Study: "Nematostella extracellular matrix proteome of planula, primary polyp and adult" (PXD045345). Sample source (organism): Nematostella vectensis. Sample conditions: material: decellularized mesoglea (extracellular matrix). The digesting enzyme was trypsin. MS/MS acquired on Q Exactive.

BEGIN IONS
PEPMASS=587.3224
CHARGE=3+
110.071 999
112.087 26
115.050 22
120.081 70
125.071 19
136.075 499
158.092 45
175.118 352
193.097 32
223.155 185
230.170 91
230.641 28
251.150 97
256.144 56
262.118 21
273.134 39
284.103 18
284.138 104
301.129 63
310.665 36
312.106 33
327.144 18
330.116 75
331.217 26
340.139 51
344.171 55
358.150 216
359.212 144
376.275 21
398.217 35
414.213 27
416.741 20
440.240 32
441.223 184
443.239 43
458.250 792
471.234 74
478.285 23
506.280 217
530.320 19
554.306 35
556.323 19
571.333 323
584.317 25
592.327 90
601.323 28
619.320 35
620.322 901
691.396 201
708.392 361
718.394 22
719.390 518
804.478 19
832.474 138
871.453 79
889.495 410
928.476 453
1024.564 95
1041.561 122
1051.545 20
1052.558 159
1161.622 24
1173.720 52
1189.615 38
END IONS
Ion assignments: 175.118 [y1] | 458.250 [y3] | 571.333 [y4] | 708.392 [y5] | 871.453 [y6] | 928.476 [y7] | 1041.561 [y8] | 359.212 [b1] | 506.280 [b2] | 620.322 [b3] | 719.390 [b4] | 832.474 [b5] | 889.495 [b6] | 1052.558 [b7] | 1189.615 [b8] | 158.092 [y1-17] | 344.171 [y2-17] | 440.240 [y3-18] | 441.223 [y3-17] | 554.306 [y4-17] | 619.320 [y10-17^2] | 331.217 [a1] | 478.285 [a2] | 592.327 [a3] | 691.396 [a4] | 804.478 [a5] | 1024.564 [a7] | 1161.622 [a8] | 223.155 [HI-28 internal] | 251.150 [HI internal] | 256.144 [PW-28 internal] | 262.118 [FN internal] | 273.134 [YH-28 internal] | 284.138 [PW internal] | 301.129 [YH internal] | 358.150 [GYH internal] | 414.213 [YHI internal] | 471.234 [LGYH internal] | 110.071 [H immonium] | 112.087 [R-17 immonium] | 120.081 [F immonium] | 136.075 [Y immonium] | 230.170 [tag ion]
Candidate: [TMT6plex]-EFNVLGYHIPWR (confidence 0.99)
Precursor error: +2.6 ppm; Share of listed intensity explained: 93%; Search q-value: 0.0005; Residues the ladder does not order: P10-W11